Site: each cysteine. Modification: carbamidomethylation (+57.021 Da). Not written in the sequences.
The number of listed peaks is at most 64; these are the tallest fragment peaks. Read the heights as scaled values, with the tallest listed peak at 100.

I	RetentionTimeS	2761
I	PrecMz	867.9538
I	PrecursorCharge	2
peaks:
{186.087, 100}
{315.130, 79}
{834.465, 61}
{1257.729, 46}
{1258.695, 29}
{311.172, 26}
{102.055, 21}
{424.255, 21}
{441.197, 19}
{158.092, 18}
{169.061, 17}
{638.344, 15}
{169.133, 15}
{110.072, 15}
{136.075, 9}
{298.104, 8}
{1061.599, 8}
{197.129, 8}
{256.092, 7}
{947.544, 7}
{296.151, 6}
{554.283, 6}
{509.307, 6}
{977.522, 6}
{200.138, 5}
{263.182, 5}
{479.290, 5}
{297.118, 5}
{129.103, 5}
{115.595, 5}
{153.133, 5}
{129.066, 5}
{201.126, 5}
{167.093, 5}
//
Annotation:
imm. E: 102.06
imm. Y: 136.08
y1: 153.13
a2: 158.09
b2-NH3: 169.06
internal PV-CO: 169.13
b2: 186.09
internal PV: 197.13
y2-H2O: 263.18
b3-H2O: 297.12
b3-NH3: 298.10
internal PVN: 311.17
b3: 315.13
internal PVNL: 424.26
internal PVED: 441.20
y4: 509.31
internal PVEDI: 554.28
y5: 638.34
y7: 834.47
y8: 947.54
y9: 1061.60
y11: 1257.73
Leading candidate: NAEYPVNLPVEDIQK[+6.0201] (near certain)
Modifications: a heavy SILAC label on K15; Molecular formula: C71[13C]6H121N19O26; Precursor error: -0.1 ppm; Bond coverage: 9 of 14; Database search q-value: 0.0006; Protein match: MORC family CW-type zinc finger protein 3 (Morc3, F7BJB9); Measured neutral mass: 1733.893 Da

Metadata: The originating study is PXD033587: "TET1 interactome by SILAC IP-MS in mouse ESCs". In terms of species, the sample is from Mus musculus. The study asks whether TET1 has catalytic activity-independent functions at bivalent genes in mouse embryonic stem cells by mapping its protein interactome. FLAG-tagged TET1 immunoprecipitates were compared with empty-vector immunoprecipitates by SILAC, in two label-swapped biological replicates. Conditions of this sample: material: embryonic stem cells; silac mix: Tet1 FLAG IP (light) vs empty vector IP (heavy). Protease for the digest: trypsin. Fragment spectra were generated by HCD and measured on LTQ Orbitrap Velos.